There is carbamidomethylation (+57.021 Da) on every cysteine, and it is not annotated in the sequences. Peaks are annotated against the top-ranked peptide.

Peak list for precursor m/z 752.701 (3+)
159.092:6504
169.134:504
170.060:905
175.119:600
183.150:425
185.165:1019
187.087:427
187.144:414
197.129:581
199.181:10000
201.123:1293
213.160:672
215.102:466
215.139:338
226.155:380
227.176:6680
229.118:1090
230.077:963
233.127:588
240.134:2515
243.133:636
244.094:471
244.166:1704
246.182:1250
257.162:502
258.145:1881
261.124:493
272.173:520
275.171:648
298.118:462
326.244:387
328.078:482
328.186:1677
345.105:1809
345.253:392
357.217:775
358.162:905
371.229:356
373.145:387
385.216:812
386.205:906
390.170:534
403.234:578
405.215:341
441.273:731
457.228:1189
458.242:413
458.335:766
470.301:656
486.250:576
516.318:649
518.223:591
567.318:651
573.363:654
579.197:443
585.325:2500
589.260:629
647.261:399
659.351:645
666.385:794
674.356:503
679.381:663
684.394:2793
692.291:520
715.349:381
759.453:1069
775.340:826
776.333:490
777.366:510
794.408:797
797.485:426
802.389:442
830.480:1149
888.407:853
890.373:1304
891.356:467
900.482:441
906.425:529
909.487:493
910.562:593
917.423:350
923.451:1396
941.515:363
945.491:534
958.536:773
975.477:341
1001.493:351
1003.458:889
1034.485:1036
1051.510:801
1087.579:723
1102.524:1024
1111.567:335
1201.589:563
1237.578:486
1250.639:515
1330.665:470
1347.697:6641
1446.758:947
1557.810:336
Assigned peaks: 275.17 is y2 | 403.23 is y3 | 516.32 is y4 | 679.38 is y5 | 794.41 is y6 | 923.45 is y7 | 1051.51 is y8 | 692.29 is b6 | 906.43 is b8 | 257.16 is y2-H2O | 258.15 is y2-NH3 | 386.21 is y3-NH3 | 1034.49 is y8-NH3 | 888.41 is b8-H2O | 1001.49 is b9-H2O | 159.09 is imm W
Ranked matches:
- YGDNELLTLWQEDYLQQK (0.99)
Elemental formula: C102H150N24O34
Theoretical neutral mass: 2255.0746 Da
Intensity explained: 18%
Backbone bonds with an ion: 9 of 17
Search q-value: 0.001
Organism: Bombyx mori
Measured neutral mass: 2255.081 Da
Order not shown by the fragments: Y1-L6, L7-T8, L9-W10, Q17-K18
Apparently also in the isolation window: ILVDIEKVPYEQAWDLVVK, 3+, precursor 753.09. Ions: 227.18 is b2 | 246.18 is y2 | 326.24 is b3 | 345.25 is y3 | 441.27 is b4 | 458.34 is y4 | 573.36 is y5 | 830.48 is y7 | 910.56 is b8 | 958.54 is y8 | 1087.58 is y9 | 1250.64 is y10 | 1347.70 is y11

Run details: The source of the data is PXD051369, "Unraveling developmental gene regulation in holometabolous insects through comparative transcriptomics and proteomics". The sample analysed here came from Bombyx mori. Proteolytic enzyme: trypsin. Peptides were fragmented with HCD and the spectra were recorded on Orbitrap Exploris 480.